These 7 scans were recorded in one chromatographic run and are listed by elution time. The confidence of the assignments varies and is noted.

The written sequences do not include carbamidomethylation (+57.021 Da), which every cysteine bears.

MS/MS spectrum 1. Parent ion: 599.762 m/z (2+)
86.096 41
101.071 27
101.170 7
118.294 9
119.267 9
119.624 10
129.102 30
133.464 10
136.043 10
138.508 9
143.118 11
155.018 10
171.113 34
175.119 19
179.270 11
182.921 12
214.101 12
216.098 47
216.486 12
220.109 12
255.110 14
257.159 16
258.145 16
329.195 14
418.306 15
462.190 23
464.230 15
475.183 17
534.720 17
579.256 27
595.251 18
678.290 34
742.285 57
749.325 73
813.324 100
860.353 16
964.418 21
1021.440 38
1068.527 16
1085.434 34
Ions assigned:
m/z 175.119: y1
m/z 464.230: y4
m/z 579.256: y5
m/z 742.285: y6
m/z 813.324: y7
m/z 1085.434: y10
m/z 171.113: b2
m/z 258.145: b3
m/z 329.195: y3-CH4SO
m/z 678.290: y6-CH4SO
m/z 749.325: y7-CH4SO
m/z 462.190: y8-H2O^2+
m/z 964.418: y9-CH4SO
m/z 1021.440: y10-CH4SO
m/z 143.118: a2
m/z 216.098: int. SQ
m/z 86.096: imm. L/I
m/z 101.071: imm. Q
Peptide: IGSQAM[+31.9898]DAM[+15.9949]AR (confidence 0.90)
Intensity explained: 68%
Bond coverage: 8 of 10
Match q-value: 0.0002

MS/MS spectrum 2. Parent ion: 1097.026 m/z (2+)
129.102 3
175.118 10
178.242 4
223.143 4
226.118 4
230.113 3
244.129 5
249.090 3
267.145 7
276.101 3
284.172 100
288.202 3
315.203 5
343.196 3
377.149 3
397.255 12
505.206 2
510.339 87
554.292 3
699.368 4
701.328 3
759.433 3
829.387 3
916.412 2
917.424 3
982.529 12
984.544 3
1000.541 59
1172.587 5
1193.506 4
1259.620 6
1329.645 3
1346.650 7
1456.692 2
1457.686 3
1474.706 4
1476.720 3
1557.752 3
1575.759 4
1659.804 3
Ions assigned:
m/z 175.118: y1
m/z 288.202: y2
m/z 759.433: y7
m/z 1000.541: y10
m/z 1172.587: y12
m/z 1259.620: y13
m/z 1346.650: y14
m/z 1474.706: y15
m/z 1575.759: y16
m/z 244.129: b3
m/z 343.196: b4
m/z 1193.506: b12
m/z 982.529: y10-H2O
m/z 1456.692: y15-H2O
m/z 1457.686: y15-NH3
m/z 1557.752: y16-H2O
m/z 226.118: b3-H2O
m/z 554.292: b6-CH4SO
m/z 701.328: b7-H2O
m/z 829.387: b8-H2O
m/z 916.412: b9-H2O
m/z 315.203: a4
m/z 377.149: int. QM[+15.9949]T
m/z 505.206: int. QM[+15.9949]TQ
Peptide: VSGVQM[+15.9949]TQSSGDPGSSS[+27.9949]GVLIR (confidence 0.40); VSGVQM[+15.9949]TQSSGDPGSS[+27.9949]SGVLIR (confidence 0.40)

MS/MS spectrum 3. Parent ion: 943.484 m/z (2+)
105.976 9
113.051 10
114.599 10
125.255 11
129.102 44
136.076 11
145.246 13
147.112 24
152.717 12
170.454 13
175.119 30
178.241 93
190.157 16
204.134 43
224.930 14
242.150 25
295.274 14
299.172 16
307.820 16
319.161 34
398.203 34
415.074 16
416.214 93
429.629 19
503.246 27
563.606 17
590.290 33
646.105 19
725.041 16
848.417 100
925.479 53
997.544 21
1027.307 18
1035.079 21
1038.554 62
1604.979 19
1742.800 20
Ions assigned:
m/z 147.112: y1
m/z 204.134: y2
m/z 319.161: y3
m/z 416.214: y4
m/z 503.246: y5
m/z 848.417: y8
m/z 925.479: b9
m/z 1038.554: b10
m/z 129.102: y1-H2O
m/z 398.203: y4-H2O
m/z 242.150: int. QI
Peptide: KLSEGGPQQIPTFSPN[+0.9840]GK (confidence 0.90)
Intensity explained: 52%
Bond coverage: 7 of 17
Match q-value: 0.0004

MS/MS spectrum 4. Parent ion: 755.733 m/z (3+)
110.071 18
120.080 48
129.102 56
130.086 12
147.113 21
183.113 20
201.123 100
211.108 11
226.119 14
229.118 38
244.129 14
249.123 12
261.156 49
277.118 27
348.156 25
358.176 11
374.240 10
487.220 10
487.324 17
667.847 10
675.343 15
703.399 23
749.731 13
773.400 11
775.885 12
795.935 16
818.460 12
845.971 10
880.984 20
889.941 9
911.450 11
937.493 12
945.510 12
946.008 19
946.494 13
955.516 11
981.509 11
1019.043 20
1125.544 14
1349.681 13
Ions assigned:
m/z 147.113: y1
m/z 261.156: y2
m/z 374.240: y3
m/z 487.324: y4
m/z 703.399: y6
m/z 955.516: y8
m/z 1349.681: y11
m/z 795.935: y13^2+
m/z 880.984: y15^2+
m/z 945.510: y16^2+
m/z 1019.043: y17^2+
m/z 229.118: b2
m/z 889.941: b15^2+
m/z 129.102: y1-H2O
m/z 130.086: y1-NH3
m/z 244.129: y2-NH3
m/z 211.108: b2-H2O
m/z 358.176: b3-H2O
m/z 487.220: b4-H2O
m/z 201.123: a2
m/z 749.731: prec-H2O^3+
m/z 249.123: int. FE-CO
m/z 277.118: int. FE
m/z 348.156: int. FEA
m/z 110.071: imm. H
m/z 120.080: imm. F
m/z 946.008: y16^2+ iso1
Peptide: EVFEAVLKHEQH[+15.9949]VTDLINK (confidence 0.40)

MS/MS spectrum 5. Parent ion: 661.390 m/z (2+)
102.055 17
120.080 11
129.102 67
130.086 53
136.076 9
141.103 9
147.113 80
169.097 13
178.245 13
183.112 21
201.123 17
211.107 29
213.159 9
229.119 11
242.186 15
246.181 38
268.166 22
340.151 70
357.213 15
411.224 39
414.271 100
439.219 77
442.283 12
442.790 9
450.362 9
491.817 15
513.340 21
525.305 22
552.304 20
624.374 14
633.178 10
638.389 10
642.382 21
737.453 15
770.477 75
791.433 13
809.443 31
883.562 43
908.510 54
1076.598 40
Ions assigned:
m/z 147.113: y1
m/z 246.181: y2
m/z 414.271: y4
m/z 513.340: y5
m/z 642.382: y6
m/z 770.477: y7
m/z 883.562: y8
m/z 442.283: y8^2+
m/z 491.817: y9^2+
m/z 211.107: b2
m/z 340.151: b3
m/z 439.219: b4
m/z 552.304: b5
m/z 809.443: b7
m/z 908.510: b8
m/z 1076.598: b10
m/z 129.102: y1-H2O
m/z 130.086: y1-NH3
m/z 624.374: y6-H2O
m/z 791.433: b7-H2O
m/z 183.112: a2
m/z 411.224: a4
m/z 141.103: int. PA-CO
m/z 169.097: int. PA
m/z 201.123: int. VE-CO
m/z 213.159: int. VI
m/z 229.119: int. VE
m/z 242.186: int. IK
m/z 268.166: int. VPA
m/z 357.213: int. KEV
m/z 102.055: imm. E
Peptide: [-18.0106]-EVEVIKEVPAVK (confidence 0.75)

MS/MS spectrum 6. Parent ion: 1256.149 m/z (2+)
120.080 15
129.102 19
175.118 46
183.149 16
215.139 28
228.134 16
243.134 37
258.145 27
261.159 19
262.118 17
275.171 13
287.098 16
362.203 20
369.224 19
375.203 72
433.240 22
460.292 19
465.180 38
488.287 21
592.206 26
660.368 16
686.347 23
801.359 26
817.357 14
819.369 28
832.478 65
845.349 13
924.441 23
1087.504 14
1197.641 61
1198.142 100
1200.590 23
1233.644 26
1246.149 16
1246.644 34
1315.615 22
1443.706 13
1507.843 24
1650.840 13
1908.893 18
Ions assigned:
m/z 175.118: y1
m/z 924.441: y8
m/z 1087.504: y9
m/z 1200.590: y10
m/z 1315.615: y11
m/z 1443.706: y12
m/z 1908.893: y16
m/z 261.159: b2
m/z 375.203: b3
m/z 488.287: b4
m/z 460.292: a4
m/z 120.080: imm. F
Peptide: IFNLINSTYKDLYGFSELTDR as its M+2 isotope (confidence 0.90)
Intensity explained: 28%
Bond coverage: 10 of 20
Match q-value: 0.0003

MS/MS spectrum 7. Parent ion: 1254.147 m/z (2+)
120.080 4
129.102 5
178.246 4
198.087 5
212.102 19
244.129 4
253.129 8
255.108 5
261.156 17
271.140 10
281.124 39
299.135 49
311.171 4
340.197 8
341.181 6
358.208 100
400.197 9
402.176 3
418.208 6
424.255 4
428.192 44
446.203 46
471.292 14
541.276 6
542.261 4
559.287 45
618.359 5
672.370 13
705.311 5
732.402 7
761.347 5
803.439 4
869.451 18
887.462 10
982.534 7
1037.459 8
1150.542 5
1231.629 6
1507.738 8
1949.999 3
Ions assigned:
m/z 261.156: y2
m/z 358.208: y3
m/z 471.292: y4
m/z 618.359: y5
m/z 732.402: y6
m/z 803.439: y7
m/z 1231.629: y11
m/z 1507.738: y13
m/z 198.087: b2
m/z 299.135: b3
m/z 446.203: b4
m/z 559.287: b5
m/z 672.370: b6
m/z 887.462: b8
m/z 129.102: y1-H2O
m/z 244.129: y2-NH3
m/z 340.197: y3-H2O
m/z 341.181: y3-NH3
m/z 281.124: b3-H2O
m/z 428.192: b4-H2O
m/z 541.276: b5-H2O
m/z 542.261: b5-NH3
m/z 869.451: b8-H2O
m/z 982.534: b9-H2O
m/z 271.140: a3
m/z 418.208: a4
m/z 212.102: int. PN
m/z 120.080: imm. F
Peptide: [+26.0157]-NGTFLLNTIFEGEELANFIPNK (confidence 0.90)
Intensity explained: 89%
Bond coverage: 14 of 21
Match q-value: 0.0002

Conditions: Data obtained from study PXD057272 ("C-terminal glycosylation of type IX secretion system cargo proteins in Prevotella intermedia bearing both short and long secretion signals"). Source species: Prevotella intermedia ATCC 25611 = DSM 20706. Digested with trypsin. Run on Orbitrap Fusion Lumos.